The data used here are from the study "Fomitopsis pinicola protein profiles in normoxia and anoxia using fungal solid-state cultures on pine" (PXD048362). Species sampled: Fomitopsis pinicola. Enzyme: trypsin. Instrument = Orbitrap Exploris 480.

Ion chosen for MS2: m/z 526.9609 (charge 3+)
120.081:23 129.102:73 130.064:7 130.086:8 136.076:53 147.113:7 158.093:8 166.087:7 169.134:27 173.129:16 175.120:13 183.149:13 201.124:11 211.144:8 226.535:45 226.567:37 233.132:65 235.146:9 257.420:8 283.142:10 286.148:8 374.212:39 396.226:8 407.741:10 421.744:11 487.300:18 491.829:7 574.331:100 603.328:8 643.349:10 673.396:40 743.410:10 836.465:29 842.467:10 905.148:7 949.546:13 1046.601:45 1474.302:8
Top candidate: M(ox)IGSKPLYVSLAQR [0.99]
Modified residues: oxidation on M1; Theoretical neutral mass: 1577.8599 Da; Error: +0.6 ppm; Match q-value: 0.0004; Order not fixed by the main ion series: M1-K5, A12-Q13
Peak assignments: 136.08: immonium Y, 158.09: y1-NH3, 173.13: int(SL-CO), 175.12: y1, 183.15: int(PL-CO), 201.12: int(SL), 211.14: int(PL), 233.13: a2, 286.15: y2-NH3, 374.21: y3, 487.30: y4, 574.33: y5, 603.33: b11^2, 673.40: y6, 743.41: b7, 836.47: y7, 949.55: y8, 1046.60: y9